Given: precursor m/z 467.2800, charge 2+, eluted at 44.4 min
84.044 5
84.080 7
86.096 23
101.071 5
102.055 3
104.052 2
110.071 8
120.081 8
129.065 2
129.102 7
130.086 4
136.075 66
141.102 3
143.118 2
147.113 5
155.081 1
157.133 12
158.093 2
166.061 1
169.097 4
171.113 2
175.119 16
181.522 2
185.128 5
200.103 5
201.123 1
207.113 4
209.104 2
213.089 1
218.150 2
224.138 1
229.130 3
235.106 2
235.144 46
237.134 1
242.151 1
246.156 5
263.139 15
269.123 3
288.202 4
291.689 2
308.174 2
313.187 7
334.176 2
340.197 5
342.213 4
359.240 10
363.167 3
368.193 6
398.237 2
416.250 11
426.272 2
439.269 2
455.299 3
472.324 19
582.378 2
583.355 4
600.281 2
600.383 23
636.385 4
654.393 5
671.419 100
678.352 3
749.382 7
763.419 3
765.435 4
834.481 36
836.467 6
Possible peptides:
1. VYAQLLAR: 99%
Theoretical neutral mass: 932.5444 Da; Intensity explained: 76%; Backbone bonds with an ion: 7 of 7; Taxon: Toxoplasma gondii; Order not shown by the fragments: none
Fragment ions:
175.119: y1 +R
246.156: y2 +A
359.240: y3 +L
472.324: y4 +L
600.383: y5 +Q
671.419: y6 +A
834.481: y7 +Y
263.139: b2 +VY
334.176: b3 +A
158.093: y1-NH3
229.130: y2-NH3
342.213: y3-NH3
455.299: y4-NH3
583.355: y5-NH3
654.393: y6-NH3
235.144: a2
157.133: int(LA-CO)
185.128: int(LA)
200.103: int(AQ)
207.113: int(YA-CO)
235.106: int(YA)
242.151: int(QL)
313.187: int(AQL)
363.167: int(YAQ)
426.272: int(AQLL)
84.044: immonium Q-NH3
86.096: immonium L/I
101.071: immonium Q
136.075: immonium Y

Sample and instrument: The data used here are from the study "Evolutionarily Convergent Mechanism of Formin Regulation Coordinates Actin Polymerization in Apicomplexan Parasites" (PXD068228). The sample was taken from Toxoplasma gondii ME49. Experimental condition: strain: ME49; extract: in-gel tryptic digest. The digest was prepared with trypsin. MS instrument: Orbitrap Eclipse.